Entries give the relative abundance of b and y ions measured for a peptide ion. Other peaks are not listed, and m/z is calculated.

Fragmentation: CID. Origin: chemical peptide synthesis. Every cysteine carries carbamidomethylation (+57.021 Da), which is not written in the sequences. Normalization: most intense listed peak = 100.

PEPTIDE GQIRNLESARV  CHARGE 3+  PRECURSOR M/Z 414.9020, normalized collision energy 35
	{529.31, 100} = y9^2
	{432.26, 70} = y4
	{472.77, 32} = y8^2
	{341.70, 26} = b6^2
	{561.30, 26} = y5
	{186.09, 17} = b2
	{345.22, 6} = y3
	{406.22, 5} = b7^2
	{449.74, 5} = b8^2
	{299.17, 5} = b3
	{563.31, 5} = b10^2
	{569.32, 5} = b5
	{228.14, 4} = b4^2
	{682.40, 4} = b6
	{337.70, 4} = y6^2
	{455.27, 3} = b4
	{216.63, 3} = y4^2
	{274.19, 2} = y2
	{281.15, 1} = y5^2
	{285.16, 1} = b5^2
	{811.44, 1} = b7
	{394.72, 1} = y7^2
	{674.38, 1} = y6
	{485.26, 1} = b9^2
	{173.12, 1} = y3^2
	{788.43, 1} = y7
	{118.09, 1} = y1
	{593.34, 1} = y10^2
	{137.60, 1} = y2^2
	{969.51, 1} = b9

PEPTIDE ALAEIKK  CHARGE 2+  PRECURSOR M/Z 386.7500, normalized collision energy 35
	{588.37, 100} = y5
	{185.13, 27} = b2
	{351.23, 19} = y6^2
	{517.33, 12} = y4
	{147.11, 10} = y1
	{498.29, 8} = b5
	{294.69, 7} = y5^2
	{626.39, 6} = b6
	{256.17, 5} = b3
	{275.21, 3} = y2
	{701.46, 2} = y6
	{313.70, 2} = b6^2
	{259.17, 2} = y4^2

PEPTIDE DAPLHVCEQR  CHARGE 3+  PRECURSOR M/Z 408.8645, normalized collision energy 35
	{519.76, 100} = y8^2
	{397.19, 11} = b7^2
	{397.21, 11} = b4
	{187.07, 8} = b2
	{471.23, 8} = y7^2
	{414.69, 3} = y6^2
	{175.12, 2} = y1
	{346.16, 2} = y5^2
	{303.18, 1} = y2
	{432.22, 1} = y3
	{592.25, 1} = y4
	{461.71, 1} = b8^2
	{555.28, 1} = y9^2
	{317.17, 1} = b6^2
	{296.63, 1} = y4^2
	{284.12, 1} = b3
	{525.74, 1} = b9^2
	{534.27, 1} = b5
	{691.32, 1} = y5
	{633.34, 1} = b6
	{828.38, 1} = y6
	{152.09, 1} = y2^2
	{793.37, 1} = b7
	{941.46, 1} = y7

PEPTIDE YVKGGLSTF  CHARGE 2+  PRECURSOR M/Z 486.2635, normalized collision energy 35
	{709.39, 100} = y7
	{806.44, 36} = b8
	{263.14, 31} = b2
	{618.36, 15} = b6
	{166.09, 15} = y1
	{705.39, 15} = b7
	{267.13, 12} = y2
	{581.29, 9} = y6
	{354.17, 6} = y3
	{403.72, 5} = b8^2
	{808.46, 4} = y8
	{391.23, 3} = b3
	{505.28, 1} = b5
	{355.20, 1} = y7^2
	{448.26, 1} = b4
	{524.27, 1} = y5
	{353.20, 1} = b7^2
	{253.14, 1} = b5^2

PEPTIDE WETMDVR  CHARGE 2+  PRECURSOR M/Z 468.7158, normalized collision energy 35
	{621.30, 100} = y5
	{274.19, 83} = y2
	{316.13, 58} = b2
	{663.24, 54} = b5
	{175.12, 47} = y1
	{375.68, 46} = y6^2
	{750.35, 20} = y6
	{520.25, 19} = y4
	{417.18, 18} = b3
	{260.63, 17} = y4^2
	{389.21, 15} = y3
	{762.31, 14} = b6
	{311.15, 9} = y5^2
	{548.22, 9} = b4

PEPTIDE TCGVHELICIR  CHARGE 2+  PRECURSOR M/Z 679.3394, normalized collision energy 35
	{940.50, 100} = y7
	{803.44, 51} = y6
	{470.76, 35} = y7^2
	{548.80, 35} = y9^2
	{797.36, 34} = b7
	{448.23, 34} = y3
	{910.45, 28} = b8
	{561.32, 27} = y4
	{555.23, 26} = b5
	{1096.59, 26} = y9
	{674.40, 23} = y5
	{628.82, 22} = y10^2
	{319.11, 14} = b3
	{262.09, 12} = b2
	{1183.56, 11} = b10
	{418.18, 10} = b4
	{520.29, 8} = y8^2
	{1039.57, 6} = y8
	{1070.48, 6} = b9
	{288.20, 3} = y2
	{684.28, 1} = b6
	{402.23, 1} = y6^2
	{592.28, 1} = b10^2
	{278.12, 1} = b5^2
	{399.18, 1} = b7^2
	{337.70, 1} = y5^2